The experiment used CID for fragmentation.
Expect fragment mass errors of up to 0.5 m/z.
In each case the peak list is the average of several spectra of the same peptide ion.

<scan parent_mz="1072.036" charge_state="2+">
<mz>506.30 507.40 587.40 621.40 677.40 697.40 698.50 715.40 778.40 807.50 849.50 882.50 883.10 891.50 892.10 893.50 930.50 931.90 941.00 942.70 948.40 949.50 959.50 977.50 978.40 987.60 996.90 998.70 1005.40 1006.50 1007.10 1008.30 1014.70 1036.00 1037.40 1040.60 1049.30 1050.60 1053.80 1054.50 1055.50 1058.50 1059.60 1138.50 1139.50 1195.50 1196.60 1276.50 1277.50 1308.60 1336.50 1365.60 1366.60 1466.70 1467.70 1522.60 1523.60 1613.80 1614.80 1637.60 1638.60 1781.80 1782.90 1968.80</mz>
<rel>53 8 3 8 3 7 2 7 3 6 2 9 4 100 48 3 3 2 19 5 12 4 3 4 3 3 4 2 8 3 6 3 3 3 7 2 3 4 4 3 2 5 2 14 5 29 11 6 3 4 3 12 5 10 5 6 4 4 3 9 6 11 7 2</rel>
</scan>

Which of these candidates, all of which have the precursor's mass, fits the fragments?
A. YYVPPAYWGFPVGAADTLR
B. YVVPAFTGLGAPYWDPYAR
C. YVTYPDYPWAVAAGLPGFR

B, i.e. YVVPAFTGLGAPYWDPYAR. The matched b and y ions number 3 for A, 20 for B and 3 for C.

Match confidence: almost certain, 99%
Annotation: 506.30 (y4); 621.40 (y5); 1138.50 (y9); 1195.50 (y10); 1365.60 (y12); 1466.70 (y13); 1613.80 (y14); 1781.80 (y16); 891.50 (y16(2+)); 941.00 (y17(2+)); 677.40 (b6); 778.40 (b7); 948.40 (b9); 1005.40 (b10); 1336.50 (b13); 1522.60 (b14); 1637.60 (b15); 1968.80 (b18); 882.50 (y16-18(2+)); 930.50 (b9-18); 987.60 (b10-18); 1058.50 (b11-18); 977.50 (a10); 507.40 (y4+i); 949.50 (b9+i); 1006.50 (b10+i); 1059.60 (b11-18+i); 1139.50 (y9+i); 1196.60 (y10+i); 1366.60 (y12+i); 1467.70 (y13+i); 1523.60 (b14+i); 1614.80 (y14+i); 1638.60 (b15+i); 1782.90 (y16+i)